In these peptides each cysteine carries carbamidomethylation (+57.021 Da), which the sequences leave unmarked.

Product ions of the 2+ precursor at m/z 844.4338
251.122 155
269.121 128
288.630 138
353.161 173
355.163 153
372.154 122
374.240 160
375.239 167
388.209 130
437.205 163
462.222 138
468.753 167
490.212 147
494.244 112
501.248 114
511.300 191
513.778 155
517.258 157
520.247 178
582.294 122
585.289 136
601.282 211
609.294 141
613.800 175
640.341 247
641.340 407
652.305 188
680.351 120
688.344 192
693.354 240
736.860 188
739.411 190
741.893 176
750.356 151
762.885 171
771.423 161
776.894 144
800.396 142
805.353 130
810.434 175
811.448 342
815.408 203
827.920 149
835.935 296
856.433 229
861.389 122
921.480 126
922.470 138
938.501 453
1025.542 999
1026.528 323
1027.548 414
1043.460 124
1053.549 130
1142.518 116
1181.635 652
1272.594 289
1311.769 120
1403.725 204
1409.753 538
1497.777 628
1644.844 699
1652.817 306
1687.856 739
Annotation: 374.24 = y3, 511.30 = y4, 640.34 = y5, 739.41 = y6, 810.43 = y7, 938.50 = y8, 1025.54 = y9, 1181.64 = y11, 1409.75 = y13, 750.36 = b7, 921.48 = y8-17, 490.21 = b4-17, 861.39 = b8-17, 251.12 = a2, 835.94 = prec-17(2+), 1687.86 = prec
Peptide: FMGK(+43.01)GVSQAVEHINK (prob. 0.90)
Calculated mass: 1686.8512 Da | Precursor mass error: +1.1 ppm | Bond coverage: 9 of 14 | Precursor neutral mass: 1686.853 Da | Residues the ladder does not order: F1-M2, G3-K4, G5-V6, I13-K15

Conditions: The analysed material came from Mus musculus. The sample: material: sperm from caudal epididymis; time: 8 weeks old; multiplexed genotypes: Tmem232 knockout and wild type. Digestion of the proteins employed trypsin. The instrument in this experiment was timsTOF Pro. The software merged each recognised isotope cluster into one peak at charge 1.